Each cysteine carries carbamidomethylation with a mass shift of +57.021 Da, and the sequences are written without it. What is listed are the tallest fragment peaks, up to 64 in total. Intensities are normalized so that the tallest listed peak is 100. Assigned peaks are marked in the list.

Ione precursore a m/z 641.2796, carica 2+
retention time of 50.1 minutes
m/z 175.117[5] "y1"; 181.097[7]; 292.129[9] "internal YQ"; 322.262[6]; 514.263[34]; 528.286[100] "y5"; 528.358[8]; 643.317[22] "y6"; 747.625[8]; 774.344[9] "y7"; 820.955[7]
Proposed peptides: {"DTYQMDPANAR": "90%"}
Modified residues: none
Elemental formula: C52H80N16O20S
Monoisotopic mass: 1280.5456 Da
Error: -0.7 ppm
Matched intensity: 67%
Backbone bonds with an ion: 4 of 10
Neutral mass: 1280.545 Da
Order not shown by the fragments: D1-Q4, P7-A10

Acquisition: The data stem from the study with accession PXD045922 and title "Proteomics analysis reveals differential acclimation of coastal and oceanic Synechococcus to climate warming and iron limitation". Cells filtered onto 0.2 µm filters, proteins extracted in HEPES buffer and digested with trypsin on magnetic beads; nano reverse-phase C18 LC with 220 min gradient on Q Exactive, data-dependent top-15 MS/MS; spectral counting. Conditions of this sample: organism: Synechococcus sp; material: cells; medium: Aquil synthetic seawater. Cleavage enzyme: trypsin. Mass spectrometer used: Q Exactive.